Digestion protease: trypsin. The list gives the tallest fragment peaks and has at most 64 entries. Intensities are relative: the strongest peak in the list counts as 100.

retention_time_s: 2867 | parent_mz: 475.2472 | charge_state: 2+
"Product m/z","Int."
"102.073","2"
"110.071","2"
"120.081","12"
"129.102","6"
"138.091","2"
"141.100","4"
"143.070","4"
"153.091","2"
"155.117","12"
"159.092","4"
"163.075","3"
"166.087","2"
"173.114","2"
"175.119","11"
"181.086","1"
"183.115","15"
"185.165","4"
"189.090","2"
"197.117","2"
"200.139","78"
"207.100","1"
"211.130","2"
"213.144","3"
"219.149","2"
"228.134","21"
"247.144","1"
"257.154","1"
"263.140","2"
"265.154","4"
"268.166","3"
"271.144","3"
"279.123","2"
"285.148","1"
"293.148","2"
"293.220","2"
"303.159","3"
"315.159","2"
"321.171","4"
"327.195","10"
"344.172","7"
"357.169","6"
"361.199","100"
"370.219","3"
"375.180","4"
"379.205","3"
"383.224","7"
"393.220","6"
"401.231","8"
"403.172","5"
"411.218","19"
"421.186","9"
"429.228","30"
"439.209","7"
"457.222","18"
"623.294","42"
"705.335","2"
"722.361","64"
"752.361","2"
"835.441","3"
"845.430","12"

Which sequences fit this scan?
NLVFDWR, firm

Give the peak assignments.
imm. F at 120.08, imm. W at 159.09, y1 at 175.12, a2 at 200.14, internal VF-CO at 219.15, b2 at 228.13, internal VF at 247.14, y2-NH3 at 344.17, y2 at 361.20, y4 at 623.29, y5-NH3 at 705.34, y5 at 722.36, y6 at 835.44

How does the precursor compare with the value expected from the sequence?
Since the calculated m/z is 475.2482, the error works out to -2.0 ppm.

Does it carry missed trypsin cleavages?
Zero missed sites.